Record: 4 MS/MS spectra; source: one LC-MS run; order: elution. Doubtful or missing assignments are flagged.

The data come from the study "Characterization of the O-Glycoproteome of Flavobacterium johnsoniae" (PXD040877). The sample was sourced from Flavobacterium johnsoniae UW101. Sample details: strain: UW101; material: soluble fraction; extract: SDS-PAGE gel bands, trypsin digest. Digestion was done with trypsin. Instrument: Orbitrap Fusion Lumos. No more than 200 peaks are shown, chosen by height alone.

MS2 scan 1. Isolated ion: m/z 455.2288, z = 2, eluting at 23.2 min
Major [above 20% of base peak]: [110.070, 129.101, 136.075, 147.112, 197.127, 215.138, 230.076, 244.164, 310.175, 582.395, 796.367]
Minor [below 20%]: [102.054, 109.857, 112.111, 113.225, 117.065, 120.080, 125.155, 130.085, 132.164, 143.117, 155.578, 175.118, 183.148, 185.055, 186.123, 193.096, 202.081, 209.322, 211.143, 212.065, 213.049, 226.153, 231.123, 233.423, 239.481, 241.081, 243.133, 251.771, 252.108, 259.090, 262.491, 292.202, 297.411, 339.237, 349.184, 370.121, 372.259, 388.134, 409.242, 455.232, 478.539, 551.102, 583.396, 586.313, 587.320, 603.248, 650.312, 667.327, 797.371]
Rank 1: IEEEVYK
Match confidence: leaning
Peak assignments: 102.054 (imm. E) | 129.101 (y1-H2O) | 130.085 (y1-NH3) | 136.075 (imm. Y) | 147.112 (y1) | 215.138 (a2) | 243.133 (b2) | 310.175 (y2) | 370.121 (internal EEE-H2O) | 388.134 (internal EEE) | 409.242 (y3) | 455.232 (parent^2) | 667.327 (y5) | 796.367 (y6) | 797.371 (y6 13C)

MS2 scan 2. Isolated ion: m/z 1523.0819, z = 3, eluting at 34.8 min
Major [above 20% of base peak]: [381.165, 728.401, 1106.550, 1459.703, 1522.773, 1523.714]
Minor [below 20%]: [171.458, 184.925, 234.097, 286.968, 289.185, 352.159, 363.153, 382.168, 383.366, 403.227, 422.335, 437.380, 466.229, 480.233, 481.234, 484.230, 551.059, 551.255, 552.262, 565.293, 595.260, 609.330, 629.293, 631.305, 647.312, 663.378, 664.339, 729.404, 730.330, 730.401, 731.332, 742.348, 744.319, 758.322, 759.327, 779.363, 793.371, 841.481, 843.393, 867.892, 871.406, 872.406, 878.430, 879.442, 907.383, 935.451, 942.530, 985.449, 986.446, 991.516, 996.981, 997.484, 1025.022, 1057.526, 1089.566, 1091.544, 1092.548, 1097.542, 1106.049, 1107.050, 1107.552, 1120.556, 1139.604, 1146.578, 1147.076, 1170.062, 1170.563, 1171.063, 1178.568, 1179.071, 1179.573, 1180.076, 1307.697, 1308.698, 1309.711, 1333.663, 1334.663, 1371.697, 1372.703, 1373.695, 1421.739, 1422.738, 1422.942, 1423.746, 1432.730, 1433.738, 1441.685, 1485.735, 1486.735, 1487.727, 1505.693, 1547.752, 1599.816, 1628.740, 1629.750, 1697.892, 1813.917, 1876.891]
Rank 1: unassigned

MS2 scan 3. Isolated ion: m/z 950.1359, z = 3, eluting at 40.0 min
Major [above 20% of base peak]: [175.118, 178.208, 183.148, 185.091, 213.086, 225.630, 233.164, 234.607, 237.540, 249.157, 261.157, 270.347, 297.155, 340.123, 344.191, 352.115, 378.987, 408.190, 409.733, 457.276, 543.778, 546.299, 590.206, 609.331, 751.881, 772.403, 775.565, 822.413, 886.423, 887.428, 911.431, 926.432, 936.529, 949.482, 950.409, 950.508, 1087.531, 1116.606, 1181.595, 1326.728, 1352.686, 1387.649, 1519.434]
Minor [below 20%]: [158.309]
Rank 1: no reliable match

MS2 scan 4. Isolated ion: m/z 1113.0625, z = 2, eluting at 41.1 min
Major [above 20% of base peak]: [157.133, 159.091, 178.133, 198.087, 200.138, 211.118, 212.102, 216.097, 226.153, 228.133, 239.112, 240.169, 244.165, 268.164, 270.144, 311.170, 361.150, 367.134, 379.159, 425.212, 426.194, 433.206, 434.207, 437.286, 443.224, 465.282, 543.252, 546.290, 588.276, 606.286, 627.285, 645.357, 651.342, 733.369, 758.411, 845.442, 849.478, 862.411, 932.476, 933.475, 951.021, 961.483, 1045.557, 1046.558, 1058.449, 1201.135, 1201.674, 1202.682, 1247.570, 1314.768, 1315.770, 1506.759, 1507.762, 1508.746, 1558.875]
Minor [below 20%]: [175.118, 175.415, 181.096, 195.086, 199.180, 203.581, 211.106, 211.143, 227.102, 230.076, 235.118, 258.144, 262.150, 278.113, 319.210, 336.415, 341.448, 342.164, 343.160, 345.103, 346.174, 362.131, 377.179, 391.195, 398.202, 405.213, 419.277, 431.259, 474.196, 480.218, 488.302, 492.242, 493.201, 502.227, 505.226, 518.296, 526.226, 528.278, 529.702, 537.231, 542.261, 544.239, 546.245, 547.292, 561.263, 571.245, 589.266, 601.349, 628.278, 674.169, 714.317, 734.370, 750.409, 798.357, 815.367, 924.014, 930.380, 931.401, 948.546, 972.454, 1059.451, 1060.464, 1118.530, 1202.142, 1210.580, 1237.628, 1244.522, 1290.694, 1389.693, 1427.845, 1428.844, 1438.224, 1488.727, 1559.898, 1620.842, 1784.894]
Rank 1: NLNTYIPTAYIVENTEEIK
Match confidence: fairly confident
Monoisotopic mass: 2224.1263 Da | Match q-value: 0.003 | Protein match: Non-specific serine/threonine protein kinase (Fjoh_1760, A5FJ22)
Peak assignments: 200.138 (a2) | 211.106 (b2-NH3) | 228.133 (b2) | 425.212 (b4-H2O) | 426.194 (b4-NH3) | 443.224 (b4) | 588.276 (b5-H2O) | 589.266 (b5-NH3) | 606.286 (b5) | 733.369 (y6) | 734.370 (y6 13C) | 862.411 (y7) | 961.483 (y8) | 1237.628 (y10) | 1506.759 (y13) | 1507.762 (y13 13C)
Probably co-isolated: HGGDIFSTDQWYGVGTGLTNETAGNNDLGIPK (3+, m/z 1112.18): 195.086 (b2) | 244.165 (y2) | 367.134 (b4) | 480.218 (b5) | 627.285 (b6) | 714.317 (b7) | 815.367 (b8) | 1058.449 (b10) | 1244.522 (b11)